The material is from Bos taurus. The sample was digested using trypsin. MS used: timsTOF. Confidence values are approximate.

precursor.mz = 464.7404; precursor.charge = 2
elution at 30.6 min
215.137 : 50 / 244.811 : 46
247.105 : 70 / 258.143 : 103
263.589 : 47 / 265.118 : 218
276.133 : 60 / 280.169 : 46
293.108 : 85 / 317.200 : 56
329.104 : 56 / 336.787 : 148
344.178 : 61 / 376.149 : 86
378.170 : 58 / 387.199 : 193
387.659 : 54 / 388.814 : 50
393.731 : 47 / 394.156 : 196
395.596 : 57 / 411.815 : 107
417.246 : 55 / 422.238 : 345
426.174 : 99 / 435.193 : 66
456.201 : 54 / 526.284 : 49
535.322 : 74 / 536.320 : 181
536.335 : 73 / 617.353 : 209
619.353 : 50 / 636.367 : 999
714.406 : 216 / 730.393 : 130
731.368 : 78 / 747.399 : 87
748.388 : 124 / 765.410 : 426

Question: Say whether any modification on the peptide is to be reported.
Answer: Negative.

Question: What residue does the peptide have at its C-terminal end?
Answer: Lysine, symbol K.

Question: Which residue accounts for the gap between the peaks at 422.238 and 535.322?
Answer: Gap: 113.084 | Match: leucine or isoleucine (L/I) | Residue mass: 113.084

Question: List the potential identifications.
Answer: YETLFQK (99%)

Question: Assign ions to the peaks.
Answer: int TL 215.137 | y2-NH3+ 258.143 | a2+ 265.118 | int FQ 276.133 | b2+ 293.108 | int ETL 344.178 | b3-H2O+ 376.149 | b3+ 394.156 | y3+ 422.238 | y4+ 535.322 | y5-NH3+ 619.353 | y5+ 636.367 | y6-H2O+ 747.399 | y6-NH3+ 748.388 | y6+ 765.410

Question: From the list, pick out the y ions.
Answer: y3, y4, y5 and y6.

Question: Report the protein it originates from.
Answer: Mitochondrial adenyl nucleotide antiporter SLC25A24 (SLC25A24, A5PJZ1), residues 24 to 30.

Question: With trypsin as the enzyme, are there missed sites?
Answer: None.

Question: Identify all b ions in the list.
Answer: b2 and b3.